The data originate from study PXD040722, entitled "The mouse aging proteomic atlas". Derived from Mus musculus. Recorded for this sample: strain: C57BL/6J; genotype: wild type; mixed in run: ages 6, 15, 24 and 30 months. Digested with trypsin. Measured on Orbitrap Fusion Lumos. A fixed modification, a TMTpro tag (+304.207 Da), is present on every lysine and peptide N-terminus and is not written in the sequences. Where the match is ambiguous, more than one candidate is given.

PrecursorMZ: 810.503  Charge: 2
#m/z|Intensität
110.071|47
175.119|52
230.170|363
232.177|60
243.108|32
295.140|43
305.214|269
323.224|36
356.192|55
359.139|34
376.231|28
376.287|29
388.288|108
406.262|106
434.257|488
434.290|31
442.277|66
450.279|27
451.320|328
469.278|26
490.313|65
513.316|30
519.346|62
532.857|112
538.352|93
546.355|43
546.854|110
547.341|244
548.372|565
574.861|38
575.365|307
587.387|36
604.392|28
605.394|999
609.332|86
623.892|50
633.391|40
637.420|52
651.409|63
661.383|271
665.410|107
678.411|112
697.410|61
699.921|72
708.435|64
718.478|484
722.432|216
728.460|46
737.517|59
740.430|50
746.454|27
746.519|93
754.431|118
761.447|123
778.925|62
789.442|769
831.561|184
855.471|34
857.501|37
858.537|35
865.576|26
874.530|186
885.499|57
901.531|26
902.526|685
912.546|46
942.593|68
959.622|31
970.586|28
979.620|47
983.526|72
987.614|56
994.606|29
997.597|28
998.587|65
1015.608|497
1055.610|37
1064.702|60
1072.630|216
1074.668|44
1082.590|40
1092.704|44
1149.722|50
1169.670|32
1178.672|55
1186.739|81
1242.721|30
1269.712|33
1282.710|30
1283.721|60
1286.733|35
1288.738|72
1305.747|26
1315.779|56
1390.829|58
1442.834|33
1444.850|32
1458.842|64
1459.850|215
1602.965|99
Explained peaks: int. NQ at 243.108, intact tag at 305.214, int. LNQ at 356.192, a(1) at 406.262, b(1) at 434.257, y(1)-NH3 at 434.290, y(1) at 451.320, int. LNQL at 469.278, a(2) at 519.346, b(2) at 547.341, y(2) at 548.372, y(3)-H2O at 587.387, y(3) at 605.394, a(3) at 633.391, b(3) at 661.383, y(4) at 718.478, a(4) at 761.447, b(4) at 789.442, y(5) at 831.561, a(5) at 874.530, b(5)-NH3 at 885.499, b(5) at 902.526, y(6)-NH3 at 942.593, y(6) at 959.622, a(6) at 987.614, b(6)-H2O at 997.597, b(6)-NH3 at 998.587, b(6) at 1015.608, b(7)-NH3 at 1055.610, b(7) at 1072.630, y(8) at 1186.739
Sequence: ELNQLLGPK [99%]
Modified residues: only the fixed ones | Molecular formula: C61[13C]14H128N14[15N]4O20 | Theoretical neutral mass: 1618.9903 Da | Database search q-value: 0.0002 | Source protein: N-acyl-aromatic-L-amino acid amidohydrolase (carboxylate-forming) (Acy3, Q91XE4) | Neutral mass: 1618.991 Da